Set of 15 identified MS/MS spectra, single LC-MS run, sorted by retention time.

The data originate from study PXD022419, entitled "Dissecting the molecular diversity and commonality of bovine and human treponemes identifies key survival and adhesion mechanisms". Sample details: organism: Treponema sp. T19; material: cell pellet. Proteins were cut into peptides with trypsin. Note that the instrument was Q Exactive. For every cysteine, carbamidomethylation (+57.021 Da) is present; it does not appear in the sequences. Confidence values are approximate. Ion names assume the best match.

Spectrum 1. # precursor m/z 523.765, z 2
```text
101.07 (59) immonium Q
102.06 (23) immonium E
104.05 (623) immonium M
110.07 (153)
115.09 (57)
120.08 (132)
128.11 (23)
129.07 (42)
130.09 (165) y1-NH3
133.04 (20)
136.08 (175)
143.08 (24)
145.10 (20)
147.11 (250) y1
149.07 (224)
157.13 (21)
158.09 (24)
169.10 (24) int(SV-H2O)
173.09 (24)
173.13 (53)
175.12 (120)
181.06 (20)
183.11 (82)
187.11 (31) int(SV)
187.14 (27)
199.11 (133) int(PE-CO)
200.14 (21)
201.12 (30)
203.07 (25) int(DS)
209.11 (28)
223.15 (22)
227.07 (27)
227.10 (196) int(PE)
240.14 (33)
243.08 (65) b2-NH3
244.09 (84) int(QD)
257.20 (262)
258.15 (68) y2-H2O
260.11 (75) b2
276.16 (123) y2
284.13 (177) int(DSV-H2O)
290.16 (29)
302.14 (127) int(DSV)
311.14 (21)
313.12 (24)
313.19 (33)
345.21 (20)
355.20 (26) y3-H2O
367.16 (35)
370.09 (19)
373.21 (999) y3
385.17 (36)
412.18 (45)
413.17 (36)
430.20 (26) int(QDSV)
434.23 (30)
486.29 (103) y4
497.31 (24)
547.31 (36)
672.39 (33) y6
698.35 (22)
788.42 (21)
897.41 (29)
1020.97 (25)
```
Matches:
* MQDSVIPEK	almost certain

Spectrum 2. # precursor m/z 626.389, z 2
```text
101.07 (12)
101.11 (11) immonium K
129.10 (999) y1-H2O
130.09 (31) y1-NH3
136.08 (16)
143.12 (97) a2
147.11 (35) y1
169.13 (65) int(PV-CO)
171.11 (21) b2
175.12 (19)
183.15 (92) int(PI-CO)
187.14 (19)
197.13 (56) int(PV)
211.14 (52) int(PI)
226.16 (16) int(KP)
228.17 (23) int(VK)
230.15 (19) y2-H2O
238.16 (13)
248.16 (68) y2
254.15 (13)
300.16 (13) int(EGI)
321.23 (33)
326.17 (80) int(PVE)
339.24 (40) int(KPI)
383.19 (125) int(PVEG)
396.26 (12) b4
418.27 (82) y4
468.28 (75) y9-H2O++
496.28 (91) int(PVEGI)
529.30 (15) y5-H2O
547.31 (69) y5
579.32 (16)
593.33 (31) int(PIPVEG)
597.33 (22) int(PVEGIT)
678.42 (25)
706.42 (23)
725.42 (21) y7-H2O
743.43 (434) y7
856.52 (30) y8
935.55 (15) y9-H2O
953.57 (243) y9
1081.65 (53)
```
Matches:
* AVKPIPVEGITK	almost certain

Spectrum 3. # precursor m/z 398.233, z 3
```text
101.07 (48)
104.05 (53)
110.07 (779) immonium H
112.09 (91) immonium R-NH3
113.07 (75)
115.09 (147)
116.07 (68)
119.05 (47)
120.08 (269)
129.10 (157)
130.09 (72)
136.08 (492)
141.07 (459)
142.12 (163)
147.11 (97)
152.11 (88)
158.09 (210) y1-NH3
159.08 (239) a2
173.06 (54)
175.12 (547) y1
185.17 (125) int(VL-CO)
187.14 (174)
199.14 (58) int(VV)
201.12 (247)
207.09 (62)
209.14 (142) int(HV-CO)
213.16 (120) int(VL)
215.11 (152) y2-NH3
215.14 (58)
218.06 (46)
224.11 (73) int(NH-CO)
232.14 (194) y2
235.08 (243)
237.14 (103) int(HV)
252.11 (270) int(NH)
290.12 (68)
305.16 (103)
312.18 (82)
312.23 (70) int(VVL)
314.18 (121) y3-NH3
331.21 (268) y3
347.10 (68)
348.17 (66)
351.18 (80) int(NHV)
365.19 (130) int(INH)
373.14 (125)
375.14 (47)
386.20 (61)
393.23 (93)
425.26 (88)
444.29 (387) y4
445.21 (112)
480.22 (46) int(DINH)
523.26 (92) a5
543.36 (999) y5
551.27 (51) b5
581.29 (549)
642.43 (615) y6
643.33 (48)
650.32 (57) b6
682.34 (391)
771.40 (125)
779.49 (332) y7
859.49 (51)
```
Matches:
* ADINHVVLVGR	almost certain

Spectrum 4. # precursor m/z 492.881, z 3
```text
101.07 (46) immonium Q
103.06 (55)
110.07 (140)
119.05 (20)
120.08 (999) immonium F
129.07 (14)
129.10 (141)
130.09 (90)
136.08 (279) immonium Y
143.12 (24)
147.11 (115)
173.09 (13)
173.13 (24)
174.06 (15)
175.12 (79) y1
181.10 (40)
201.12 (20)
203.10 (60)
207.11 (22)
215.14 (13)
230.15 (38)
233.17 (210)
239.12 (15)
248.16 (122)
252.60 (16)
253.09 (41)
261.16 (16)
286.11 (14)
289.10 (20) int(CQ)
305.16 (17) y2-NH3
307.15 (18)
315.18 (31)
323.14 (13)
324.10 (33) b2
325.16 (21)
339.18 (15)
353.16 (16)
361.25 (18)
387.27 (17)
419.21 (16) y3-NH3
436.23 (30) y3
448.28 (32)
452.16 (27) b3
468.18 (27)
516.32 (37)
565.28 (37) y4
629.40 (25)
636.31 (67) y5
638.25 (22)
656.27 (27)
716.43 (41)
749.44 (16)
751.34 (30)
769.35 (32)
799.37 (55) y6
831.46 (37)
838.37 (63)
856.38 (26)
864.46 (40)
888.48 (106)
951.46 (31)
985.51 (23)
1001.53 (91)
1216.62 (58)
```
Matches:
* YCQPEYAENFR	almost certain

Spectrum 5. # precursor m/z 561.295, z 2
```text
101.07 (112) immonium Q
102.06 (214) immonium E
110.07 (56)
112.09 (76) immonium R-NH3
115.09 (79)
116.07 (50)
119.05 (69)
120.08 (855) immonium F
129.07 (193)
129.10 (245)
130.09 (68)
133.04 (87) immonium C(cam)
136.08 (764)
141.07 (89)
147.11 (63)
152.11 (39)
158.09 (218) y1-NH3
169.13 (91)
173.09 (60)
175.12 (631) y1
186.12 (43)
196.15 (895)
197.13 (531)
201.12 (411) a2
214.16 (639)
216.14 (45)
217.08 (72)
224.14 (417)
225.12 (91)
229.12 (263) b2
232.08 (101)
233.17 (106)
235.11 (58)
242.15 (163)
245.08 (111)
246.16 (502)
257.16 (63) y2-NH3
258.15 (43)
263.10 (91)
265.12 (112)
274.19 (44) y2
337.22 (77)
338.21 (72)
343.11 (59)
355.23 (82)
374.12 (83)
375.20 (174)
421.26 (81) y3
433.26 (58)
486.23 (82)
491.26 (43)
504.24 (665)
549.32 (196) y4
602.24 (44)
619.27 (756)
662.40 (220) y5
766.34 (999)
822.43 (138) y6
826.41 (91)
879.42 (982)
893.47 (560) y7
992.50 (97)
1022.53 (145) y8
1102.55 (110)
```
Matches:
* VEACLQFVR	almost certain

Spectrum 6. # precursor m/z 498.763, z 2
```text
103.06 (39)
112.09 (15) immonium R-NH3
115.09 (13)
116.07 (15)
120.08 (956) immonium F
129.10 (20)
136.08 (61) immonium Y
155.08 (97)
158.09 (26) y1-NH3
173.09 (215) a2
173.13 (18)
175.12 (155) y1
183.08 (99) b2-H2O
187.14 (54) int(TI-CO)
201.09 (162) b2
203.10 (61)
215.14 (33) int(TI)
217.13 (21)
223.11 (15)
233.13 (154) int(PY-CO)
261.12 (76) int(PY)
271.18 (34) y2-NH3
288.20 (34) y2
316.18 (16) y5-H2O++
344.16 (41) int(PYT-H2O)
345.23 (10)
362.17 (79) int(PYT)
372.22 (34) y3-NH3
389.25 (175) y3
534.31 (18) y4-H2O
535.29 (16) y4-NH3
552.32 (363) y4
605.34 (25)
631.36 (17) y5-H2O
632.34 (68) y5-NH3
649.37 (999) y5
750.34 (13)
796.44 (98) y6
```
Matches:
* EAFPYTIR	almost certain

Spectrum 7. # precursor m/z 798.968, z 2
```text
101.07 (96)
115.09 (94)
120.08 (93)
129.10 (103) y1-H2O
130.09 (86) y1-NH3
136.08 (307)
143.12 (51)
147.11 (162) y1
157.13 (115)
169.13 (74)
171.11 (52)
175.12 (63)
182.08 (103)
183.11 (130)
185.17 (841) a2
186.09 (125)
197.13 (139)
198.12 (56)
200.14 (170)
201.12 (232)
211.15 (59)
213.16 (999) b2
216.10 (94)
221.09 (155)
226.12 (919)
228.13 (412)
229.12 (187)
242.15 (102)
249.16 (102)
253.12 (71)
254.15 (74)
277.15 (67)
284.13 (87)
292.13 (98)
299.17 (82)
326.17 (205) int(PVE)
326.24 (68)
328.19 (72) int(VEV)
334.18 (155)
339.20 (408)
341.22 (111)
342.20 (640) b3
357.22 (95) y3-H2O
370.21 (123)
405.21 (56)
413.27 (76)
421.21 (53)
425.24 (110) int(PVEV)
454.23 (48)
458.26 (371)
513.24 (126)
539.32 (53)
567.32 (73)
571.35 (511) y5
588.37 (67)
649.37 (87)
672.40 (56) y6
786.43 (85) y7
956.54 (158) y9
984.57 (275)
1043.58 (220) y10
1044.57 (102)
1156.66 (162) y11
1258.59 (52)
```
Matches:
* LVEVISGINTPVEVK	almost certain

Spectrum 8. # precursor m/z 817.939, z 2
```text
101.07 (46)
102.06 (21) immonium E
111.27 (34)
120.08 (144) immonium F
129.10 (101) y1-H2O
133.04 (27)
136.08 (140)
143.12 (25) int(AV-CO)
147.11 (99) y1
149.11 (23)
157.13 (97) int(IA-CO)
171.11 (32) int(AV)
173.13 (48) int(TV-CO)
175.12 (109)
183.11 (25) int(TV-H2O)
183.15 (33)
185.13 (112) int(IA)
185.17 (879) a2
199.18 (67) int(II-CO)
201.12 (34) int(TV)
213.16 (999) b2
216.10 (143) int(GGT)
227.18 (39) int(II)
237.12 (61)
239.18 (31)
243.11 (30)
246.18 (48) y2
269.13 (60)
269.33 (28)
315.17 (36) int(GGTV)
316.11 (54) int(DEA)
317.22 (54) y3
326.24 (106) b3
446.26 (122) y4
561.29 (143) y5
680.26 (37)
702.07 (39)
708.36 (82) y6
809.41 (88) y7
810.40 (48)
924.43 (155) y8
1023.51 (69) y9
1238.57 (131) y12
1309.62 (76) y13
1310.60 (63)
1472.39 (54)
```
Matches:
* VIIAGGTVDTFDEAVK	almost certain

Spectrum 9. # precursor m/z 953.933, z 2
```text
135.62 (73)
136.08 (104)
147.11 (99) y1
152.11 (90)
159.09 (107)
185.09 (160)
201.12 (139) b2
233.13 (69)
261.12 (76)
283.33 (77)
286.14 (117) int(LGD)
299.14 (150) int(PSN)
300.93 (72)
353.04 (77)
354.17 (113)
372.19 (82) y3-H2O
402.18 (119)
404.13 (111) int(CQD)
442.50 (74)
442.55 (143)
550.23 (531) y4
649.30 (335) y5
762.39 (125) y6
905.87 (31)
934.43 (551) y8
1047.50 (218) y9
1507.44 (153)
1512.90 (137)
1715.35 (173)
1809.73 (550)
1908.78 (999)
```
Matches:
* ISDDPSNMLGDIVCQDK	highly likely

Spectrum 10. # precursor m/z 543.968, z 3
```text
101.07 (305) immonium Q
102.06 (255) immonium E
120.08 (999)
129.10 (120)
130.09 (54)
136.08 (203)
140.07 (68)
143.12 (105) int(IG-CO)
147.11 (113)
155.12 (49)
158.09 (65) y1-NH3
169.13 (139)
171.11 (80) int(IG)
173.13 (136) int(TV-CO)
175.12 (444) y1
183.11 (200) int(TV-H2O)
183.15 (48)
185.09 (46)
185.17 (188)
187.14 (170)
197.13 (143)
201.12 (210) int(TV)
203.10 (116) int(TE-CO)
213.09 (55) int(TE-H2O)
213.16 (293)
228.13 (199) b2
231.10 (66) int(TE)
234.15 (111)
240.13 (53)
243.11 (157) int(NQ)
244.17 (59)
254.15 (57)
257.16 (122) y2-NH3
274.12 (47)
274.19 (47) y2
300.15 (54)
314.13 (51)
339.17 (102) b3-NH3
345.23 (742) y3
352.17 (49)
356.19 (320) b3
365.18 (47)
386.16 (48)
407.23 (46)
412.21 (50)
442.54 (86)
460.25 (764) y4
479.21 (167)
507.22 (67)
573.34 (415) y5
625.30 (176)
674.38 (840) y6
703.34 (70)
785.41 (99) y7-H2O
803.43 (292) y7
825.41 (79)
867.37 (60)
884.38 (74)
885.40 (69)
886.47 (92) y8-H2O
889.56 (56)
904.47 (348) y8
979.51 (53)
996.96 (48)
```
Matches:
* LNQIGTVTETIDAVR	almost certain

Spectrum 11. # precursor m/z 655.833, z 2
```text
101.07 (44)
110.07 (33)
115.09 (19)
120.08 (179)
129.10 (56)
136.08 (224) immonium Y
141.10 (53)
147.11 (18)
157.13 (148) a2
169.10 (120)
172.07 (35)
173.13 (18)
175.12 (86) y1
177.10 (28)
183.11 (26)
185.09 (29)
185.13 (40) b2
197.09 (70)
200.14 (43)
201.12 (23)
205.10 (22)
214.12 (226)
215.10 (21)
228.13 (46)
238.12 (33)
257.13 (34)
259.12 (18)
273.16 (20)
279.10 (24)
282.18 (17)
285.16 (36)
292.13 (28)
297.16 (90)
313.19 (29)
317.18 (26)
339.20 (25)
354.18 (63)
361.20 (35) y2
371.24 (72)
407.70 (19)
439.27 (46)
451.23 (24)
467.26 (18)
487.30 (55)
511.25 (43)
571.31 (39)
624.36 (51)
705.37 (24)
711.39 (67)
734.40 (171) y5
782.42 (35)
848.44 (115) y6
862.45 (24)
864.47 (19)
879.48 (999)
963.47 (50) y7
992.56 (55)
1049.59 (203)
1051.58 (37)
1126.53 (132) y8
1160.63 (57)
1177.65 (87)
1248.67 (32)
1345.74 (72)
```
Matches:
* AIYDNPYLWR	almost certain

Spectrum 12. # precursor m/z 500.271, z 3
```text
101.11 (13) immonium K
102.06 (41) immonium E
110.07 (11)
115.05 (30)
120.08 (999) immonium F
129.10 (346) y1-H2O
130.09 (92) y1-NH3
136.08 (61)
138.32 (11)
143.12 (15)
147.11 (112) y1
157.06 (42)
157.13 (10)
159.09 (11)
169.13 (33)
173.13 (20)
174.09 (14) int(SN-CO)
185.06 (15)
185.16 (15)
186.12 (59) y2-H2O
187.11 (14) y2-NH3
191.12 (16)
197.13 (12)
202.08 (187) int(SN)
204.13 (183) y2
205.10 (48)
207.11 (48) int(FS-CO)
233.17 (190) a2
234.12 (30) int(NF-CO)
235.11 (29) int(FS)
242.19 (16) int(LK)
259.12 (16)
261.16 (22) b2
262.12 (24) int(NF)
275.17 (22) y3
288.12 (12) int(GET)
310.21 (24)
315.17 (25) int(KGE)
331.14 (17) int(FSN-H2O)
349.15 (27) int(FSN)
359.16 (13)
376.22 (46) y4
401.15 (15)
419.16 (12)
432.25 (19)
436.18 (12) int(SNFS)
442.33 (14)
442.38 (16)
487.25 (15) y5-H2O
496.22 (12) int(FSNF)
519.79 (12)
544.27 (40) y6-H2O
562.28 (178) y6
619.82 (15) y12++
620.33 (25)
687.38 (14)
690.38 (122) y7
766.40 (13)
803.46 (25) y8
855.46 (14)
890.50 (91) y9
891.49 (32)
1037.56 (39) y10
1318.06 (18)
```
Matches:
* LFSNFSLKGETAGK	almost certain

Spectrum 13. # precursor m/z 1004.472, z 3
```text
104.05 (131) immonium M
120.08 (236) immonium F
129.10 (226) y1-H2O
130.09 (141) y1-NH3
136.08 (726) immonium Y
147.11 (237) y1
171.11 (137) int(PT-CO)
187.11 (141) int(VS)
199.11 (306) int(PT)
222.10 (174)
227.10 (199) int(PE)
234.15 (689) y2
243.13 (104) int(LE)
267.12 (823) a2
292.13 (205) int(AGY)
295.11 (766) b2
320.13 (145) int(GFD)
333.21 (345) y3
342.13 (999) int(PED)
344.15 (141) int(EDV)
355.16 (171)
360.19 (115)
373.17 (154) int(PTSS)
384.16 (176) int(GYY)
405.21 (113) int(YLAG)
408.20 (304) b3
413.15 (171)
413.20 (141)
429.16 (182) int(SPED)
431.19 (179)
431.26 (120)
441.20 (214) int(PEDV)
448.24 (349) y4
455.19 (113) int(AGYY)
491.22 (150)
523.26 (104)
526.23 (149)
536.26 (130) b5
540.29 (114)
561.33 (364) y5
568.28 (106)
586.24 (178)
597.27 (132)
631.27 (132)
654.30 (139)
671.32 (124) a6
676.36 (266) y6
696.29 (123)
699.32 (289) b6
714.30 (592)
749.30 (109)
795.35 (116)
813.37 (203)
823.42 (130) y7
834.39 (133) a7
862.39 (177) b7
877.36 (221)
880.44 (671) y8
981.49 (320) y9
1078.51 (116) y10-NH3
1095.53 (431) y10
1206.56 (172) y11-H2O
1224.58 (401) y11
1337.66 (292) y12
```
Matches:
* MYLAGYYPTSSPEDVLENTGFDLDVSK	almost certain

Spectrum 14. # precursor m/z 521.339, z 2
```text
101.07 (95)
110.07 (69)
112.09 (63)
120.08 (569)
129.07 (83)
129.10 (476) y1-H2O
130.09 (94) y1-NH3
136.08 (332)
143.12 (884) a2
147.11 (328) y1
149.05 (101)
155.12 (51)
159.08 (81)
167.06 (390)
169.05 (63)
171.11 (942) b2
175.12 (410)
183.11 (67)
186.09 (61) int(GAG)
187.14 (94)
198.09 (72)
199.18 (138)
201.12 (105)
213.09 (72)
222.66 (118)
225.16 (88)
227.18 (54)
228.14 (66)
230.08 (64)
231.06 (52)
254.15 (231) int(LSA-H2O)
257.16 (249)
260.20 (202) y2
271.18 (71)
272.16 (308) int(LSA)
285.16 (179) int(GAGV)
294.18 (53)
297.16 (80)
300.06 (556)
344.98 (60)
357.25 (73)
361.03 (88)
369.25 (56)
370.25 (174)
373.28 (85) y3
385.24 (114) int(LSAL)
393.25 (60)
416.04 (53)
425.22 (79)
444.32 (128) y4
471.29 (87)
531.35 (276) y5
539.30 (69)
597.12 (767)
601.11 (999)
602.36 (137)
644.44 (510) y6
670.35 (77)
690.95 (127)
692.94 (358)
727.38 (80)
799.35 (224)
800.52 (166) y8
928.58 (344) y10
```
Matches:
* IGAGVLSALLK	almost certain

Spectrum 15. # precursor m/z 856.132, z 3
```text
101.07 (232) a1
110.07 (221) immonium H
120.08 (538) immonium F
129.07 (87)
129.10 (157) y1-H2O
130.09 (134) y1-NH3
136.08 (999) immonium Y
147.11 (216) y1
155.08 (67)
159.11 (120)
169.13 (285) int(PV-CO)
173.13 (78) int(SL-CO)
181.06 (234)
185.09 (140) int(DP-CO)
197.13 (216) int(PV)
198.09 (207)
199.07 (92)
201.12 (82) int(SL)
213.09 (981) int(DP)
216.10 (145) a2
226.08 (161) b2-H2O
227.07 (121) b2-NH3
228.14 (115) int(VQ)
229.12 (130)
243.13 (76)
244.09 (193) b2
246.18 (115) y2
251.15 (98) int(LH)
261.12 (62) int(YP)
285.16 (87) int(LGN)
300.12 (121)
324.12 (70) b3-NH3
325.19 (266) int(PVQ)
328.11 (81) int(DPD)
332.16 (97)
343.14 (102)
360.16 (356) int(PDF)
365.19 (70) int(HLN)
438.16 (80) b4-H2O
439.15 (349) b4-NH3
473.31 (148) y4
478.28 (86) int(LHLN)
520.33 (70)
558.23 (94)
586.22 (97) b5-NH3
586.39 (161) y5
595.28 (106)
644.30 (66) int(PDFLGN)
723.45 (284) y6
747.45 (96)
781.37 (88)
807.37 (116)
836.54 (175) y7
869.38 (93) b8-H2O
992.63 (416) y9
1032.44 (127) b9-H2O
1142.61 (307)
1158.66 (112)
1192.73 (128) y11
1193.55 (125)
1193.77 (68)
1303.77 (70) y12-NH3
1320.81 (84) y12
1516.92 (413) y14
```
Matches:
* QDPDFLGNYPVQSLGVLHLNIVK	almost certain